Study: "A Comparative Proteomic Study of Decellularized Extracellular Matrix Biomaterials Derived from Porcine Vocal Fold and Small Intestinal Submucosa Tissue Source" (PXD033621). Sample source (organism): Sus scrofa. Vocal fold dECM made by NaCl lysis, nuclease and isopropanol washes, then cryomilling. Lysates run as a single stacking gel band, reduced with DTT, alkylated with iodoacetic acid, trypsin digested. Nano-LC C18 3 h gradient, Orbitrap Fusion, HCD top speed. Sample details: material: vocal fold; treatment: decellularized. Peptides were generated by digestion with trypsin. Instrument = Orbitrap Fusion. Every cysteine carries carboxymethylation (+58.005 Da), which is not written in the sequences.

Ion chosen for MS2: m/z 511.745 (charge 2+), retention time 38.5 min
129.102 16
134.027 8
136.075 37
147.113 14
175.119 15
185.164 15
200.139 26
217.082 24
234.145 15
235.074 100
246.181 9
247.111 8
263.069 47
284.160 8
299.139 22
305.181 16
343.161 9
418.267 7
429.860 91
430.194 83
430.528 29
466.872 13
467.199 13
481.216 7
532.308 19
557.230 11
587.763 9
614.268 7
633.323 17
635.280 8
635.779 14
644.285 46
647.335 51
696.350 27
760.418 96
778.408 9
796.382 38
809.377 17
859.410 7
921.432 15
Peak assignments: y1 +K at 147.113 | y2 +S at 234.145 | y3 +A at 305.181 | y4 +L at 418.267 | y5 +N at 532.308 | y6 +D at 647.335 | y7 +L at 760.418 | y8 +C at 921.432 | b2 +TC at 263.069 | y1-H2O at 129.102 | a2 at 235.074 | internal LDN at 343.161
Rank 1: TCLDNLASK
Confidence in the match: 0.99
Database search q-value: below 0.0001
Observed mass: 1021.475 Da